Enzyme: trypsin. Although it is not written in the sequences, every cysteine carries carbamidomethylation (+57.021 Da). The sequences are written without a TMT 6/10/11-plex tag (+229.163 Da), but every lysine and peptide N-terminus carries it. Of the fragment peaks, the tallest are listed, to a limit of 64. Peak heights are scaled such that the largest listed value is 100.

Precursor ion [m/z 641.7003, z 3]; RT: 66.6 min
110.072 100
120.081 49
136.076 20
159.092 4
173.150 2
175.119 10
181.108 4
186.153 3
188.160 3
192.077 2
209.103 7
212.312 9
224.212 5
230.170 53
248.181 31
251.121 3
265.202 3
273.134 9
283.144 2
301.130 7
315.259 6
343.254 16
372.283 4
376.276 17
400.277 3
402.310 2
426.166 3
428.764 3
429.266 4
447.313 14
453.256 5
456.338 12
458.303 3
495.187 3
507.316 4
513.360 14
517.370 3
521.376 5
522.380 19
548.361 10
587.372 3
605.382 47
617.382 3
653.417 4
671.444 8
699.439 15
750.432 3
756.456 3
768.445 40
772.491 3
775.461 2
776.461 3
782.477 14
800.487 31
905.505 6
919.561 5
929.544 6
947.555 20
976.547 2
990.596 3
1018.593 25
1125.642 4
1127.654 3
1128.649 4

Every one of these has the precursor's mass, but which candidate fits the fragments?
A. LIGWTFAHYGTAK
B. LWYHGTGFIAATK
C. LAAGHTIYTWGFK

The answer is A, LIGWTFAHYGTAK. Ion matches (b and y): 15 for A, 3 for B and 2 for C.

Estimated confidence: secure, 99%
Peak annotations:
* 376.28 = y(1)+
* 447.31 = y(2)+
* 548.36 = y(3)+
* 605.38 = y(4)+
* 768.45 = y(5)+
* 905.51 = y(6)+
* 453.26 = y(6)++
* 976.55 = y(7)+
* 343.25 = b(1)+
* 456.34 = b(2)+
* 513.36 = b(3)+
* 699.44 = b(4)+
* 800.49 = b(5)+
* 947.56 = b(6)+
* 1018.59 = b(7)+
* 587.37 = y(4)-H2O+
* 750.43 = y(5)-H2O+
* 782.48 = b(5)-H2O+
* 929.54 = b(6)-H2O+
* 315.26 = a(1)+
* 671.44 = a(4)+
* 772.49 = a(5)+
* 919.56 = a(6)+
* 990.60 = a(7)+
* 181.11 = internal AH-CO
* 209.10 = internal AH
* 273.13 = internal HY-CO
* 301.13 = internal HY
* 110.07 = Imm-H
* 120.08 = Imm-F
* 136.08 = Imm-Y
* 159.09 = Imm-W
* 230.17 = tag ion